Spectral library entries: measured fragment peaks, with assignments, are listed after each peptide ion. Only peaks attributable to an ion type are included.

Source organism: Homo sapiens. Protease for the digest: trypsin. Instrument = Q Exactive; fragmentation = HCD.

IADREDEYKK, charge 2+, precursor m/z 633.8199
- 129.102; 1000 y(1)-H2O
- 829.368; 424 b(7)
- 992.432; 383 b(8)
- 147.113; 313 y(1)
- 1120.528; 277 b(9)
- 700.326; 225 b(6)
- 130.086; 204 y(1)-NH3
- 275.208; 117 y(2)
- 136.076; 115 immonium Y
- 964.435; 101 a(8)
- 484.246; 82 y(7)^2
- 438.271; 79 y(3)
- 625.313; 72 p-H2O^2 M+1
- 624.817; 72 p-H2O^2
- 292.165; 63 int YK
- 801.370; 48 a(7)
- 567.311; 48 y(4)
- 257.198; 36 y(2)-H2O
- 101.108; 30 immonium K
- 157.134; 28 a(2)
- 577.279; 26 y(9)^2
- 185.128; 26 b(2)
- 560.769; 24 b(9)^2
- 456.257; 21 b(4)
- 549.304; 12 y(4)-H2O
- 1082.502; 12 y(8)
- 585.299; 11 b(5)
- 974.414; 10 b(8)-H2O
Probability correct: 99%